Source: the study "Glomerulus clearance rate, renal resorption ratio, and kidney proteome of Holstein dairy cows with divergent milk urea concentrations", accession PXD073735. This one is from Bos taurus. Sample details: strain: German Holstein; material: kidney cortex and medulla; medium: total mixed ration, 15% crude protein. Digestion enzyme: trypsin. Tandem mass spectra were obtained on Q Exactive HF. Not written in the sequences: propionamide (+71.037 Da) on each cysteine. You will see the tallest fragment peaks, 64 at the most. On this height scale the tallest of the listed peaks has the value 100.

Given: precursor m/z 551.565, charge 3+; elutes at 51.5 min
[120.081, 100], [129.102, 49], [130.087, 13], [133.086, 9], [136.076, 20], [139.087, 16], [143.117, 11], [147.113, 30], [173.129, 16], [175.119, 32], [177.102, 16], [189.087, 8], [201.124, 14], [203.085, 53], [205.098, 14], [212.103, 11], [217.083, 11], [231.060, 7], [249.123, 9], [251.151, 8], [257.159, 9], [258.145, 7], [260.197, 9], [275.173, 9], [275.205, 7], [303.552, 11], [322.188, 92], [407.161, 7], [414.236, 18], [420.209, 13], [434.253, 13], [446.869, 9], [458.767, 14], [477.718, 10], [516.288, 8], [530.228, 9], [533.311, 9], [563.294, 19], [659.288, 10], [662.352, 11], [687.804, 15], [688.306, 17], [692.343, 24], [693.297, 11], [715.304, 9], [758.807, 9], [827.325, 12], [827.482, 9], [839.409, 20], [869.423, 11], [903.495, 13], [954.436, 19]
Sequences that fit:
- M(+15.99)MGSEFDFEEMKR (55%)
- MM(+15.99)GSEFDFEEMKR (45%)
From protein: Rab GDP dissociation inhibitor beta (GDI2, P50397) | Measured neutral mass: 1651.673 Da
Ion assignments (first sequence):
Imm-F 120.08
y1 175.12
y5 692.34
y6 839.41
y7 954.44
y4 563.29
y11^2+i 688.31
y11^2 687.80
y6^2 420.21
y3 434.25
y7^2 477.72
y10^2 659.29
prec-CH4SO^3 530.23